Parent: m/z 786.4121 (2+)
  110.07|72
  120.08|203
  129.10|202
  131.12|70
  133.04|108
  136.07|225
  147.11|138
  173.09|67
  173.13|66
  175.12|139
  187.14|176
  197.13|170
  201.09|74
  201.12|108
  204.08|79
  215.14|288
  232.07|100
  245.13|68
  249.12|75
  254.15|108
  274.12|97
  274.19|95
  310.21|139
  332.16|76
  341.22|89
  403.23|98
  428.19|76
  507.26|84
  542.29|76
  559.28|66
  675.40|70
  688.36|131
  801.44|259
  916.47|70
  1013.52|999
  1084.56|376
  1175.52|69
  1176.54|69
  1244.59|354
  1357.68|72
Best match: LTIC(cam)APDLGLDEVR (99%)
Mods: carbamidomethylation on C4; Chemical formula: C67H114N18O23S; Explained intensity: 66%; Bonds covered: 10 of 13; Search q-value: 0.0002; Measured neutral mass: 1570.810 Da; Order taken from the database: L1-T2, G9-D11
Fragment assignments:
imm. C(cam)	133.04
y_1	175.12
a_2	187.14
b_2-18	197.13
int. C(cam)A-28	204.08
b_2	215.14
int. C(cam)A	232.07
int. IC(cam)	274.12
y_2	274.19
b_3-18	310.21
y_3	403.23
y_9^2+	507.26
b_5	559.28
y_6	688.36
y_7	801.44
y_8	916.47
y_9	1013.52
y_10	1084.56
y_11	1244.59
y_12	1357.68

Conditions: Proteins were subjected to digestion with trypsin. Fragment spectra were generated by HCD and measured on Orbitrap Exploris 480.